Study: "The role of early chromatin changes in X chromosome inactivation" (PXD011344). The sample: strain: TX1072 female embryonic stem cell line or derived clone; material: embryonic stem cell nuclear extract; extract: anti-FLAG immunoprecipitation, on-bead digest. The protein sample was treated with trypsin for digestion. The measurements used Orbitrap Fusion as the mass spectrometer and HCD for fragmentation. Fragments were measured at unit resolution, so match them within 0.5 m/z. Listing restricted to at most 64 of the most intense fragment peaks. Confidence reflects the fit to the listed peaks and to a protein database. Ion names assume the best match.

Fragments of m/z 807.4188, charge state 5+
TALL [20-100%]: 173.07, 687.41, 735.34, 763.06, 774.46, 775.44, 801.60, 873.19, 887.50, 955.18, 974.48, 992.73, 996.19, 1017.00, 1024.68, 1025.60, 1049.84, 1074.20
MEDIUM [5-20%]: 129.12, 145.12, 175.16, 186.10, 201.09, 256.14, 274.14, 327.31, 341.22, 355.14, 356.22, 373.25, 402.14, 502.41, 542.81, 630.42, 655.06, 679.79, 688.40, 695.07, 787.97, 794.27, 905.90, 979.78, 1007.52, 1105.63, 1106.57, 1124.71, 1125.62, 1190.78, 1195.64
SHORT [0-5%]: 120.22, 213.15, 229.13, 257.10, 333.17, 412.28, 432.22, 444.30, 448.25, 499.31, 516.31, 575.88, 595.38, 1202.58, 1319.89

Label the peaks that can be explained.
175.16  y1 +R
274.14  y2 +V
373.25  y3 +V
502.41  y4 +E
630.42  y5 +Q
687.41  y6 +G
774.46  y7 +S
887.50  y8 +I
444.30  y8^2
655.06  y18^3
186.10  b2 +GK
402.14  b4 +DT
516.31  b5 +N
1195.64  b11
979.78  b18^2
1190.78  b22^2
794.27  b22^3
905.90  b25^3 +HVV
955.18  b26^3 +F
1017.00  b28^3 +GQ
1049.84  b29^3 +V
256.14  y2-H2O
355.14  y3-H2O
499.31  b5-NH3
120.22  imm. F
688.40  y6 iso1
775.44  y7 iso1

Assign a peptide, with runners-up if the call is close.
GKDTNGSQFFITTKPTPHLDGHHVVFGQVISGQEVVR
Match confidence: firm
Alternatives: none found

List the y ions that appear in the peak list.
y1, y2, y3, y4, y5, y6, y7, y8 and y18.

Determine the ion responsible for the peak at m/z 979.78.
The peak at m/z 979.78 comes from b18^2, that is, the first 18 residues (GKDTNGSQFFITTKPTPH), charge 2+.